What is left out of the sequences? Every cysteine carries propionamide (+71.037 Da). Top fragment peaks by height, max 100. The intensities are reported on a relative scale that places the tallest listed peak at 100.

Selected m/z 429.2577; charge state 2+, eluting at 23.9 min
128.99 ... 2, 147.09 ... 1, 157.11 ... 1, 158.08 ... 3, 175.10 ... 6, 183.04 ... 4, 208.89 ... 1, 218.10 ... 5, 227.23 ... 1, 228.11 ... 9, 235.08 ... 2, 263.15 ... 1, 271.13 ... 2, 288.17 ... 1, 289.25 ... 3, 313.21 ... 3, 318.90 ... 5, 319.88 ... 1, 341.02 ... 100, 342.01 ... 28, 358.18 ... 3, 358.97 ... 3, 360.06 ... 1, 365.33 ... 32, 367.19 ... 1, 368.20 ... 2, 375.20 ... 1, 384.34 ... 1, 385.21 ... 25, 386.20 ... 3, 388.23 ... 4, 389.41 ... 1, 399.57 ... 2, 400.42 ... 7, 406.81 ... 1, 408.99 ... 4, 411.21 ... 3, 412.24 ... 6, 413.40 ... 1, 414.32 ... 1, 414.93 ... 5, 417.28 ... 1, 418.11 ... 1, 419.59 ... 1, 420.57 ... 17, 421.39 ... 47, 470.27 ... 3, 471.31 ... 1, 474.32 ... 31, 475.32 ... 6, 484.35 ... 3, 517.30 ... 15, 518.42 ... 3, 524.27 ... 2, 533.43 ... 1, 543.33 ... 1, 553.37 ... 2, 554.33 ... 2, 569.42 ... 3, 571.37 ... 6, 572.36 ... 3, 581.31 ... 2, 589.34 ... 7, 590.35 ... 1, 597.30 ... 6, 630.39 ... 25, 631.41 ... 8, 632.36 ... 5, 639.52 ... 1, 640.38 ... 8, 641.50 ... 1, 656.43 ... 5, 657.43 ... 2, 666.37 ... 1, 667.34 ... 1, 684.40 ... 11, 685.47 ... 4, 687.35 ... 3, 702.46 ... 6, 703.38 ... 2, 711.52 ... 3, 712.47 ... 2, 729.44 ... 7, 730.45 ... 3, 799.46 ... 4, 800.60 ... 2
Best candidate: GAVLEVAAK 99%
Modified residues: none | Calculated monoisotopic mass: 856.5018 Da | Share of listed intensity explained: 45% | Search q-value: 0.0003 | Measured neutral mass: 856.501 Da | Stretches of unproven order: G1-A2, A8-K9
Labelled peaks: y_2 (218.10) | b_3 (228.11) | y_3 (289.25) | a_4 (313.21) | b_4 (341.02) | y_7++ (365.33) | y_4 (388.23) | y_4 M+1 (389.41) | precursor-H2O++ (420.57) | b_5 (470.27) | b_5 M+1 (471.31) | y_5 (517.30) | y_5 M+1 (518.42) | b_6 (569.42) | y_6 (630.39) | y_6 M+1 (631.41) | b_7 (640.38) | b_7 M+1 (641.50) | y_7 (729.44) | y_7 M+1 (730.45)

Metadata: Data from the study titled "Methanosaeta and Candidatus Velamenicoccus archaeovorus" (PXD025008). Sample details: run type: fraction series; organism: Methanosaeta and Candidatus Velamenicoccus archaeovorus (enrichment culture); material: cells; medium: methanogenic medium with limonene as carbon source; extract: 10 000 S pellet (10kS cells); fraction: gel slice 10. Protease for the digest: trypsin. MS instrument: LTQ Orbitrap Velos | fragmentation: CID. Expect fragment mass errors of up to 0.5 m/z.